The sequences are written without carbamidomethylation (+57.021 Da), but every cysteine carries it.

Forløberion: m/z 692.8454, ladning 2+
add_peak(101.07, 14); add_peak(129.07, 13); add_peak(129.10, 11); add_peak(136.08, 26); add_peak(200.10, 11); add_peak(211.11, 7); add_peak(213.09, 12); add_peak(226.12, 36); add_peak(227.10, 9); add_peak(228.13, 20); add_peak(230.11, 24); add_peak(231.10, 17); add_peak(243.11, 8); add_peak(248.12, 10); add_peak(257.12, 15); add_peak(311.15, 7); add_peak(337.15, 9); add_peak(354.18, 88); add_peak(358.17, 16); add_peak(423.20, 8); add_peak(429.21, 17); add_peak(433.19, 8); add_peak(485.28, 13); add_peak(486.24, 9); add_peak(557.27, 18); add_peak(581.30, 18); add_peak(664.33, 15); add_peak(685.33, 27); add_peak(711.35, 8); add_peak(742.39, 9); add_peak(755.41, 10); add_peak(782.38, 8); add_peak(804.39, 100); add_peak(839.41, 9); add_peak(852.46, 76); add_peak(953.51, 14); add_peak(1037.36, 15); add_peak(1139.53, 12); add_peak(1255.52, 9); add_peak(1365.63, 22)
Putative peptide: VQPQQPPYAGAQT, 90%
Modified residues: none
Calculated mass: 1383.6783 Da
Precursor error: -1.5 ppm
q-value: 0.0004
From protein: TFG protein (Tfg, Q9Z1A1)
Ion assignments: y2 = 248.12 | y8 = 804.39 | b2 = 228.13 | b5 = 581.30 | y2-H2O = 230.11 | y2-NH3 = 231.10 | y4-H2O = 358.17 | y5-H2O = 429.21 | y11-H2O = 1139.53 | b2-NH3 = 211.11 | internal-AGA = 200.10 | internal-GAQ = 257.12 | internal-QPQ = 354.18 | internal-QPPY = 486.24 | internal-PPYAGA = 557.27 | internal-PQQPPY = 711.35 | imm. Y = 136.08

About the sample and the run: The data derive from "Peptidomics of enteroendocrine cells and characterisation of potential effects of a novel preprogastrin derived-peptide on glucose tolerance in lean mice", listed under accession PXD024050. The sample material stems from Mus musculus. These peptides were analyzed without prior protease digestion. MS instrument: Q Exactive.